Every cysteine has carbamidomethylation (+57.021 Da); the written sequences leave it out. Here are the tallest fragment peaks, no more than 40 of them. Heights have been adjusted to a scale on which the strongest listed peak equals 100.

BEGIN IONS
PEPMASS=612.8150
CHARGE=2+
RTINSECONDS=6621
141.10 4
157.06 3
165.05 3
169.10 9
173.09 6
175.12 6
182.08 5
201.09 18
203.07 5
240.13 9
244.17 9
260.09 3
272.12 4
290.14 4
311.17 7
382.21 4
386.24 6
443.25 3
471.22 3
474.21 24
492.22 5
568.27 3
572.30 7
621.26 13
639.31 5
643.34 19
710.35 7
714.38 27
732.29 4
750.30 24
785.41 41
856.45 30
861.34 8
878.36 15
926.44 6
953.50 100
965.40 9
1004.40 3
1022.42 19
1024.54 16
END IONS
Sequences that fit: {"AEAPAAAAADAAPK": "99%"}
Mass error: +0.7 ppm
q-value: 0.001
Protein match: Translation initiation factor IF-2 (infB, A0A0V8RRA2)
Observed mass: 1223.615 Da
Assignments: 141.10: int(AP-CO), 169.10: int(AP), 173.09: a2, 201.09: b2, 240.13: int(APA), 244.17: y2, 272.12: b3, 311.17: int(APAA), 382.21: int(PAAAA), 386.24: y4, 572.30: y6, 643.34: y7, 714.38: y8, 785.41: y9, 856.45: y10, 953.50: y11, 1024.54: y12

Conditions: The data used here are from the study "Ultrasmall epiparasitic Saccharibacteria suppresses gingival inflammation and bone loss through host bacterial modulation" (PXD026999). The sample analysed here came from Schaalia odontolytica. Experimental condition: material: cell wall; medium: brain heart infusion (BHI) broth; time: 24 h growth; extract: mutanolysin-released cell wall proteins. The sample was digested using trypsin. The peptides were measured on Orbitrap Fusion.